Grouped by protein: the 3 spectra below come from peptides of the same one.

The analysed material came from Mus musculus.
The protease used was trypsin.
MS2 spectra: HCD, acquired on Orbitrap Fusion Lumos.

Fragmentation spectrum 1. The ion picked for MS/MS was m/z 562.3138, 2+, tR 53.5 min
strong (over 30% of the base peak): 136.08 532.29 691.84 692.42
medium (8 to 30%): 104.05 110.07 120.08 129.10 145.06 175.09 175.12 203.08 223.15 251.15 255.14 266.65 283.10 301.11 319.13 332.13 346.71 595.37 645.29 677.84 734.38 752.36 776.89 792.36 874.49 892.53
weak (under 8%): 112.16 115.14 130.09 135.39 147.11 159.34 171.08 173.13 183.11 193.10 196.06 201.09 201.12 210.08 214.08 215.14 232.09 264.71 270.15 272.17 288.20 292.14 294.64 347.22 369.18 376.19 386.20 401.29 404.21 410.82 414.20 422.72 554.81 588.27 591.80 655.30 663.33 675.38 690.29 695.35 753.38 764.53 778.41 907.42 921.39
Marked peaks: 175.12 y(1) +R; 288.20 y(2) +L; 401.29 y(3) +L; 595.37 y(5) +GH; 692.42 y(6) +P; 346.71 y(6)^2; 892.53 y(8) +SL; 145.06 b(2) +SG; 232.09 b(3) +S; 319.13 b(4) +S; 214.08 b(3)-H2O; 301.11 b(4)-H2O; 414.20 b(5)-H2O; 292.14 internal-PGH; 110.07 H immonium
Likeliest peptide: SGSSLPGHLLR (prob. 0.99)

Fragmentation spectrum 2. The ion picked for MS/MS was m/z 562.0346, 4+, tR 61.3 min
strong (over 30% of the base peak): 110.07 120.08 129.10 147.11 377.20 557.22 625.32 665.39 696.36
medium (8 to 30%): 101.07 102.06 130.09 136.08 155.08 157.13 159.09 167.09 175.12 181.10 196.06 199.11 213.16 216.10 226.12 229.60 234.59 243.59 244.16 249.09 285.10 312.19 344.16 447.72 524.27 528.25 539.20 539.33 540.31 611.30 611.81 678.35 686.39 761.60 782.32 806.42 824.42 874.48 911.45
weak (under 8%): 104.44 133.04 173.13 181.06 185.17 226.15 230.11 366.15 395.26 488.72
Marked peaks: 147.11 y(1) +K; 377.20 y(3) +TE; 524.27 y(4) +F; 625.32 y(5) +T; 696.36 y(6) +A; 824.42 y(7) +Q; 911.45 y(8) +S; 285.10 b(2) +HM(ox); 243.59 b(4)^2 +NS; 557.22 b(5) +A; 782.32 b(7) +PQ; 611.30 b(11)^2; 129.10 y(1)-H2O; 130.09 y(1)-NH3; 678.35 y(6)-H2O; 447.72 y(8)-NH3^2; 234.59 b(4)-H2O^2; 539.20 b(5)-H2O; 181.10 internal-PT-H2O; 199.11 internal-PT; 216.10 internal-SQ; 226.12 internal-PQ; 226.15 internal-KP; 101.07 Q immonium; 102.06 E immonium; 110.07 H immonium; 120.08 F immonium; 611.81 b(11)^2 M+1
Likeliest peptide: HM(ox)NSAPQKPTLLSQATFTEK (prob. 0.99)

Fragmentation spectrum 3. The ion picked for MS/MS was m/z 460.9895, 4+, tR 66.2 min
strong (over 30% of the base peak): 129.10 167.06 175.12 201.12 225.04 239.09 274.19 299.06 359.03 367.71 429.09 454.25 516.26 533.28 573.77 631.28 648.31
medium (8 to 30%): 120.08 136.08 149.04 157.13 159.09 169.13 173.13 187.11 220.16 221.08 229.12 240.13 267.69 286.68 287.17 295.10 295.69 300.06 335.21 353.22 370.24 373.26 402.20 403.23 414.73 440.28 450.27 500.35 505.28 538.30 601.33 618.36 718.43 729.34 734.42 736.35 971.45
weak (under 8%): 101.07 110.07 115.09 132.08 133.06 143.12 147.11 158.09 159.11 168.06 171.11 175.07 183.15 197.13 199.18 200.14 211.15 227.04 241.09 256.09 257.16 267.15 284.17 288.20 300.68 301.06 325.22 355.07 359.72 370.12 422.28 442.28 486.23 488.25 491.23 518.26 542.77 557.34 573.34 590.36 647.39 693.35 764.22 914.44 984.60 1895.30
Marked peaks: 175.12 y(1) +R; 274.19 y(2) +V; 403.23 y(3) +E; 518.26 y(4) +D; 402.20 y(6)^2 +RE; 516.26 y(8)^2 +LD; 573.77 y(9)^2 +D; 631.28 y(10)^2 +D; 736.35 y(12)^2 +PL; 491.23 y(12)^3; 257.16 b(2) +QK; 370.24 b(3) +L; 158.09 y(1)-NH3; 240.13 b(2)-NH3; 120.08 b(2)-H2O^2; 353.22 b(3)-NH3; 450.27 b(4)-NH3; 101.07 a(1)
Likeliest peptide: QKLPLDDLDREDEVR (prob. 0.99)

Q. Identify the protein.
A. Nuclear pore complex protein Nup107 (Nup107, Q8BH74).

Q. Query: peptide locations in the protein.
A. QKLPLDDLDREDEVR (332-346), SGSSLPGHLLR (539-549), HMNSAPQKPTLLSQATFTEK (767-786).

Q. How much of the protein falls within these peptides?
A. The coverage comes to 46 of 926 residues, or 5%.